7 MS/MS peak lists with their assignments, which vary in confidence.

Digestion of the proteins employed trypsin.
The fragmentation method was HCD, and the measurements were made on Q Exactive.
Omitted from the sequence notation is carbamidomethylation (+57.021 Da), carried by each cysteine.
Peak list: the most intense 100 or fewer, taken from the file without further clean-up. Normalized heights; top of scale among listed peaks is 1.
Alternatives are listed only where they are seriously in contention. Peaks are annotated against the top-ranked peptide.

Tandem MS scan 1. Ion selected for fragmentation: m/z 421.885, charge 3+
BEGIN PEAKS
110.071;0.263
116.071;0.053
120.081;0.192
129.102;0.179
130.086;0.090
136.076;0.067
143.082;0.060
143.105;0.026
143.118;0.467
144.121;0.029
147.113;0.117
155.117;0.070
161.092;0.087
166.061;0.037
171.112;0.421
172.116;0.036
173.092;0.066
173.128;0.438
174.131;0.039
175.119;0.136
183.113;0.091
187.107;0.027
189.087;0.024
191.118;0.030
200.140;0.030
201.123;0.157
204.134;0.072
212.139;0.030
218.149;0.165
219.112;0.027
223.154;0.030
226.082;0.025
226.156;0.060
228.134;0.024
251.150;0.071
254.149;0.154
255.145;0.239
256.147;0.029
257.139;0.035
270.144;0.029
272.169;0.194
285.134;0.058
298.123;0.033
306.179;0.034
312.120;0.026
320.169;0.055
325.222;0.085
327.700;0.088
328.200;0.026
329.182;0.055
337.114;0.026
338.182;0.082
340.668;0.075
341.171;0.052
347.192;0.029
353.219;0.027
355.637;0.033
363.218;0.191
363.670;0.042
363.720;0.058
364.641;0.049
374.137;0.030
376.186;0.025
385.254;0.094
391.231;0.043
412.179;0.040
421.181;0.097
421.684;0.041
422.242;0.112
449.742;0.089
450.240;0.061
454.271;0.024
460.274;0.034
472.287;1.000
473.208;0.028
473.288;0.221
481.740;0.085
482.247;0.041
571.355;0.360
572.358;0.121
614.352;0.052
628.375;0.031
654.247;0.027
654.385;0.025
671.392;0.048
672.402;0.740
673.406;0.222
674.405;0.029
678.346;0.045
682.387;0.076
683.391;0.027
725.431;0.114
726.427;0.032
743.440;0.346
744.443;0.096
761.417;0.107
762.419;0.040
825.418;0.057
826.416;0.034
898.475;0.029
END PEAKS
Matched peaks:
y1 147.113
y2 218.149
y3 347.192
y4 460.274
y6 678.346
y7 825.418
y8^2+ 481.740
b2 189.087
y1-H2O 129.102
y1-NH3 130.086
y2-H2O 200.140
y2-NH3 201.123
y3-H2O 329.182
y6-CH4SO 614.352
y7-CH4SO 761.417
y8-CH4SO 898.475
y8-CH4SO^2+ 449.742
b6-H2O^2+ 320.169
a2 161.092
immonium H 110.071
immonium F 120.081
y8-CH4SO^2+ M+1 450.240
y8^2+ M+1 482.247
y7-CH4SO M+1 762.419
y7 M+1 826.416
Hits:
1. TSLHFAM(+15.99)LEAK (near certain)
PTMs: oxidation on M7
Monoisotopic mass: 1262.6329 Da
Matched intensity: 21%

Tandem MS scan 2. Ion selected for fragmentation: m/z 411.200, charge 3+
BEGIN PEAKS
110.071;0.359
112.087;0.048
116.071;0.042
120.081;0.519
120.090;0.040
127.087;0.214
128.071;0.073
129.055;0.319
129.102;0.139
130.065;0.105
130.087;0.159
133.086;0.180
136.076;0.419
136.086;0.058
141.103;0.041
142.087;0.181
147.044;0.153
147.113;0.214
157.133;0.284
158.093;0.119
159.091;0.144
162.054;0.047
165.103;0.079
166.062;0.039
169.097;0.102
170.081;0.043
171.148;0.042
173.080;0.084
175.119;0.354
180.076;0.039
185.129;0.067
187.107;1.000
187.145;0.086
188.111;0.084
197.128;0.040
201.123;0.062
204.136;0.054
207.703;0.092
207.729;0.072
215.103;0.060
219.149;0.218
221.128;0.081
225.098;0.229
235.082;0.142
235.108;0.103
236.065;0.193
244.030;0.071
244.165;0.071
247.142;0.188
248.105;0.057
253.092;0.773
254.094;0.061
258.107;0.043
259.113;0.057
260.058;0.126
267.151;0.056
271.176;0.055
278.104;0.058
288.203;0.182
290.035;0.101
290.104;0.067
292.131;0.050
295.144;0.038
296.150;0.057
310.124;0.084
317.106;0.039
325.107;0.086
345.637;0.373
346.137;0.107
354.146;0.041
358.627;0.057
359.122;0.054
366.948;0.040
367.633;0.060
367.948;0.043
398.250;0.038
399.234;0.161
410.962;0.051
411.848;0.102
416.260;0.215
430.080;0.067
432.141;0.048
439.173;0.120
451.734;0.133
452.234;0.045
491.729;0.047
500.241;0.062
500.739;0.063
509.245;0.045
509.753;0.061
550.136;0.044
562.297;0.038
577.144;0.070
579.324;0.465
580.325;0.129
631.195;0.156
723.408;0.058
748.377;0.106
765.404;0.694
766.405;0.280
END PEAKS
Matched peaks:
y1 175.119
y2 288.203
y3 416.260
y4 579.324
y5 765.404
y6^2+ 451.734
y7^2+ 509.245
b2 215.103
y1-NH3 158.093
y2-NH3 271.176
y3-H2O 398.250
y3-NH3 399.234
y4-NH3 562.297
y5-NH3 748.377
y7-H2O^2+ 500.241
y7-NH3^2+ 500.739
a2 187.107
internal DHW 439.173
immonium H 110.071
immonium R-NH3 112.087
immonium Y 136.076
immonium W 159.091
a2 M+1 188.111
y6^2+ M+1 452.234
y4 M+1 580.325
y5 M+1 766.405
Hits:
1. DVDHWYQLR (near certain)
PTMs: none
Monoisotopic mass: 1230.5782 Da
Matched intensity: 40%

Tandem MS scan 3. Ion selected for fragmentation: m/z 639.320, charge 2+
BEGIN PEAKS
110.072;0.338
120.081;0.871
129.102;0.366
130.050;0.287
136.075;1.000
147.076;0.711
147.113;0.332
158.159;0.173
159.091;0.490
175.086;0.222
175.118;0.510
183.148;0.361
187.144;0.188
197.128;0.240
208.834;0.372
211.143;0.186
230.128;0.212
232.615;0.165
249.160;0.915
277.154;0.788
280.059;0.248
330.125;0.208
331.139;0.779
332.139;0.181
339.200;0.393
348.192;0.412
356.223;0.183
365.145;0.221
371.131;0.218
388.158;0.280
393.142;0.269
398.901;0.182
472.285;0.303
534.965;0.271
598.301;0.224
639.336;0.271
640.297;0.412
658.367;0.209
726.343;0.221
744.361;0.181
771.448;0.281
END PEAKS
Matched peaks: -
Hits: no confident match

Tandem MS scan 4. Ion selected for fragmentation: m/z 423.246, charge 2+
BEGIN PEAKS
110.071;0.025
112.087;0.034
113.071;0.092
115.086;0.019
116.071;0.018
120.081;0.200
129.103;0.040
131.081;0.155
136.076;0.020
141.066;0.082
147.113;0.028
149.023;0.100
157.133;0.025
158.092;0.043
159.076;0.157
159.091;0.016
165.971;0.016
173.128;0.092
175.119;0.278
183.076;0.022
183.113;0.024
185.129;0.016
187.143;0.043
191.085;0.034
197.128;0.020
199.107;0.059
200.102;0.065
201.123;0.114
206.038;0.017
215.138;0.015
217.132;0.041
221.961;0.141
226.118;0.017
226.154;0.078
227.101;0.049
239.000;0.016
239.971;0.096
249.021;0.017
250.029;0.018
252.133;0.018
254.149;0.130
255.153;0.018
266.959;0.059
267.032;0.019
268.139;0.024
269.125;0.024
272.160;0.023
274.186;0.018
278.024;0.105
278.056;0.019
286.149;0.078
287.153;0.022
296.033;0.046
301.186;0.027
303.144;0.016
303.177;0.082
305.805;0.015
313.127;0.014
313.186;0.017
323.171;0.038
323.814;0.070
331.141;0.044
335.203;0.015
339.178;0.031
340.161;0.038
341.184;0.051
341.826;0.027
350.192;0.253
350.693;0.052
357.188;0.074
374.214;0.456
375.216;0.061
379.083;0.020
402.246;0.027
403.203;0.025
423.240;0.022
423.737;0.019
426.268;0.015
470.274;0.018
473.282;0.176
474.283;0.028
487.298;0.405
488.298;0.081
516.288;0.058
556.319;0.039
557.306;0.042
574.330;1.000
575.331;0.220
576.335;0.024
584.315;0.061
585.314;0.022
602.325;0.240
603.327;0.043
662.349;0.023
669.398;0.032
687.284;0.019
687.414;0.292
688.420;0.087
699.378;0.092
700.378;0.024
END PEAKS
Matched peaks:
y1 175.119
y2 303.177
y3 374.214
y4 487.298
y5 574.330
y6 687.414
b2 159.076
b3 272.160
y1-NH3 158.092
y2-NH3 286.149
y3-NH3 357.188
y4-NH3 470.274
y5-H2O 556.319
y5-NH3 557.306
y6-H2O 669.398
y6-H2O^2+ 335.203
b2-H2O 141.066
b3-H2O 254.149
b4-H2O 341.184
a2 131.081
internal IA-CO 157.133
internal LS-CO 173.128
internal LS-H2O 183.113
internal IA 185.129
internal TL-CO 187.143
internal TL-H2O 197.128
internal AQ 200.102
internal LS 201.123
internal TL 215.138
internal IAQ 313.186
immonium R-NH3 112.087
b3-H2O M+1 255.153
y2-NH3 M+1 287.153
y3 M+1 375.216
y4 M+1 488.298
y5 M+1 575.331
y5 M+2 576.335
y6 M+1 688.420
Hits:
1. GTLSIAQR (very likely)
PTMs: none
Monoisotopic mass: 844.4767 Da
Matched intensity: 59%

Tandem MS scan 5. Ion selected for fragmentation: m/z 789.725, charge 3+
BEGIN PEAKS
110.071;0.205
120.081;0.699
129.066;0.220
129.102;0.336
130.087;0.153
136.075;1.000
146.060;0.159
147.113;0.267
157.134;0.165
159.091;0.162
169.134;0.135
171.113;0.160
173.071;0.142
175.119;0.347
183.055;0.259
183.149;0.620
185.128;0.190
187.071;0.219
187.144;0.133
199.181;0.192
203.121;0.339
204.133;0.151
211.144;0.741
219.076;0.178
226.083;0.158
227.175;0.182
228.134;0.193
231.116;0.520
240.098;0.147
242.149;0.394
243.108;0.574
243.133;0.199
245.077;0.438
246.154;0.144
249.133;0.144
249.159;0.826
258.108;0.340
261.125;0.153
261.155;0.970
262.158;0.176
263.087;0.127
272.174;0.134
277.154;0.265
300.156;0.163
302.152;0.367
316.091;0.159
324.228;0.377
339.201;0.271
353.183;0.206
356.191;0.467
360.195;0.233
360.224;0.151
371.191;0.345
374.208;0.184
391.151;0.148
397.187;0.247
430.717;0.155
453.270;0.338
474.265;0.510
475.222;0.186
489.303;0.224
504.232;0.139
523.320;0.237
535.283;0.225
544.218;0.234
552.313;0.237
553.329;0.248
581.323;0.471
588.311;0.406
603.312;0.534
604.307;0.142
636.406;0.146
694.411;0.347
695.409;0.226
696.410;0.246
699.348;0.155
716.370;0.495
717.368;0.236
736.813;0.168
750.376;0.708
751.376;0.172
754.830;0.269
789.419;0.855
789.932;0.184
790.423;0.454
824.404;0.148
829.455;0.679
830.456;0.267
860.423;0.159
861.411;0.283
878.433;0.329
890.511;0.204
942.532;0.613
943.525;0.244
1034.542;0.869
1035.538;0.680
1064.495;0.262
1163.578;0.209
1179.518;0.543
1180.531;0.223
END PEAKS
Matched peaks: -
Hits: none found

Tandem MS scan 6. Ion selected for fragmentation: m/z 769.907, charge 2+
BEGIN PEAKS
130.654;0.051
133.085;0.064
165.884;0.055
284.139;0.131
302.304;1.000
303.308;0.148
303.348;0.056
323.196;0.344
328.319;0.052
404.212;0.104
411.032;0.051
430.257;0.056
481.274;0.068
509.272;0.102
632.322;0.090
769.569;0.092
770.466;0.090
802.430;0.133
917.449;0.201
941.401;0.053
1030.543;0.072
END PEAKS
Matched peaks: -
Hits: unknown

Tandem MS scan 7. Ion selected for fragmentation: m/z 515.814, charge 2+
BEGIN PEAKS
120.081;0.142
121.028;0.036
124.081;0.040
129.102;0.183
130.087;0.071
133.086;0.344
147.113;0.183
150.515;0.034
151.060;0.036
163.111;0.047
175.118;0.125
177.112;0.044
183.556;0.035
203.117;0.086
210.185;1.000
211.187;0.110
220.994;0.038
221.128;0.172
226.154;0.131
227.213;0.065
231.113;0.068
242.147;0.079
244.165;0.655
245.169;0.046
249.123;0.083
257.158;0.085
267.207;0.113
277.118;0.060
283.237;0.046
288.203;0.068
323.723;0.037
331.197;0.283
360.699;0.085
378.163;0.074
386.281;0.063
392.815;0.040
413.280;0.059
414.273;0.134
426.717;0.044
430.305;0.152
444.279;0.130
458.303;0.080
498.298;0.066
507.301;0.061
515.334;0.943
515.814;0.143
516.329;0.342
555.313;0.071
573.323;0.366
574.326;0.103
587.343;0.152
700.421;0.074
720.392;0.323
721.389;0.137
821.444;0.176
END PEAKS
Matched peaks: -
Hits: no confident match